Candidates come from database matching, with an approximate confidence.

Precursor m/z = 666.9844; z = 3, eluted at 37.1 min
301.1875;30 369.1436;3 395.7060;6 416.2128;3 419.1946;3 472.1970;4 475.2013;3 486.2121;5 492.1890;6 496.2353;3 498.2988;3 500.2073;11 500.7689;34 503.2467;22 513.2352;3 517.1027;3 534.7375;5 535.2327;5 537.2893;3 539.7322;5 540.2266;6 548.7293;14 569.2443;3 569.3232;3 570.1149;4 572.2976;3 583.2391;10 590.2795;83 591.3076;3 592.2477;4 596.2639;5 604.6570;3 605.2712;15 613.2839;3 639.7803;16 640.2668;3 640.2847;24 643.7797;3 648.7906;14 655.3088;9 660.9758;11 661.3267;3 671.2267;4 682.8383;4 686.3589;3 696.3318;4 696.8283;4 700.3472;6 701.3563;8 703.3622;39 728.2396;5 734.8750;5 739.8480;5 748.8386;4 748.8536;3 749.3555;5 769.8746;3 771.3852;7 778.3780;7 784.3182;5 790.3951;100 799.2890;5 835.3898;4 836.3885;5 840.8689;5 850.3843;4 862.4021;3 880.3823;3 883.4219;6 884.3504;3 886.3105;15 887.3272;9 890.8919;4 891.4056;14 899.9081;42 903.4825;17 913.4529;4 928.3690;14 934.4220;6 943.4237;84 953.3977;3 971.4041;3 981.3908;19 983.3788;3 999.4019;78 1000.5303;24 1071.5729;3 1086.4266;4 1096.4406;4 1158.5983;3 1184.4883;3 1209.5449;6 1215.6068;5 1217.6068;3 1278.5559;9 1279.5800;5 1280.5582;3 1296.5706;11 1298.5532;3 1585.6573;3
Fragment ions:
* 301.19 = y3
* 395.71 = y8^2
* 416.21 = y4
* 486.21 = y5-NH3
* 500.21 = b10^2
* 500.77 = y10^2
* 503.25 = y5
* 539.73 = b11-H2O^2
* 540.23 = b11-NH3^2
* 548.73 = b11^2
* 590.28 = y6
* 596.26 = b12-H2O^2
* 605.27 = b12^2
* 639.78 = b13-H2O^2
* 640.27 = b13-NH3^2
* 640.28 = b13-H2O^2 13C
* 648.79 = b13^2
* 660.98 = precursor-H2O^3
* 696.33 = b14-H2O^2
* 696.83 = b14-NH3^2
* 703.36 = y7
* 739.85 = b15-H2O^2
* 748.85 = b15^2
* 784.32 = b7
* 790.40 = y8
* 835.39 = y17^2
* 840.87 = b17-H2O^2
* 890.89 = y18-H2O^2
* 891.41 = y18-NH3^2
* 899.91 = y18^2
* 903.48 = y9
* 928.37 = b9
* 934.42 = y19-H2O^2
* 943.42 = y19^2
* 971.40 = a10
* 981.39 = b10-H2O
* 999.40 = b10
* 1000.53 = y10
* 1071.57 = y11
* 1096.44 = b11
* 1158.60 = y12
* 1209.54 = b12
* 1215.61 = y13
* 1278.56 = b13-H2O
* 1296.57 = b13
Suggested sequence: ISEDSN(deam)HGSAPLSLSSDPGK (prob. 0.95)
Formula: C82H131N23O35 | Backbone bonds with an ion: 14 of 19 | Source protein: 1-phosphatidylinositol 4,5-bisphosphate phosphodiesterase beta-1 (PLCB1, Q9NQ66) | Precursor neutral mass: 1997.931 Da

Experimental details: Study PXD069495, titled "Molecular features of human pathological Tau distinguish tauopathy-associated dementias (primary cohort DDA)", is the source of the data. Species of origin: Homo sapiens. The sample: material: cerebral cortex; clinical group: chronic traumatic encephalopathy; extract: sarkosyl-insoluble fraction. Protease for the digest: trypsin. MS used: timsTOF Pro.